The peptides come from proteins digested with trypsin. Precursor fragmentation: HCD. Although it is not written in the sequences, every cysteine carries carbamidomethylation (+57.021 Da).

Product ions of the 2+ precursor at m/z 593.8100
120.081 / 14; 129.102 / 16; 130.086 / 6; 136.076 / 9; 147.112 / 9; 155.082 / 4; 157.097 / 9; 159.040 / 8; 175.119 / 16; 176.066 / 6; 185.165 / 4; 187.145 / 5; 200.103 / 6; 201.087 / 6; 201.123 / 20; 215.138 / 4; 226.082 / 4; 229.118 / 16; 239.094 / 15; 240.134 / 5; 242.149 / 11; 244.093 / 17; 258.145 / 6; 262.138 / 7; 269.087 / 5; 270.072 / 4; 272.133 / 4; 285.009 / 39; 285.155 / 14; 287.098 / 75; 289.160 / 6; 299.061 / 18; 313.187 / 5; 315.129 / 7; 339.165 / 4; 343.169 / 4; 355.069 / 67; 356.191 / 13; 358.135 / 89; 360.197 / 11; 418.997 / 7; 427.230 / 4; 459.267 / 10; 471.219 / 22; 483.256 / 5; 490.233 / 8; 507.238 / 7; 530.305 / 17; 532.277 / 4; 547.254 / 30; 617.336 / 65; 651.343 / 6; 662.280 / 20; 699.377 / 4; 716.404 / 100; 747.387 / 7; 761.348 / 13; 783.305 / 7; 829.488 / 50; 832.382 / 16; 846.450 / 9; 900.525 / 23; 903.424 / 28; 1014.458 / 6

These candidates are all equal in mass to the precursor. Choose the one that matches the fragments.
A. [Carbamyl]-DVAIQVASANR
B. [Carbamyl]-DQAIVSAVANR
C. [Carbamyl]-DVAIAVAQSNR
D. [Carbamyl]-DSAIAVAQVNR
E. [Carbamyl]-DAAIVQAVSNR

Final answer: B, [Carbamyl]-DQAIVSAVANR.

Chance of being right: 99%
Matched peaks: 175.119 -> y1 | 289.160 -> y2 | 360.197 -> y3 | 459.267 -> y4 | 530.305 -> y5 | 617.336 -> y6 | 716.404 -> y7 | 829.488 -> y8 | 900.525 -> y9 | 159.040 -> b1 | 287.098 -> b2 | 358.135 -> b3 | 471.219 -> b4 | 272.133 -> y2-NH3 | 343.169 -> y3-NH3 | 699.377 -> y7-NH3 | 269.087 -> b2-H2O | 270.072 -> b2-NH3 | 200.103 -> internal QA | 240.134 -> internal VSA-H2O | 242.149 -> internal AVA | 258.145 -> internal VSA | 285.155 -> internal VAN | 313.187 -> internal QAI | 356.191 -> internal AVAN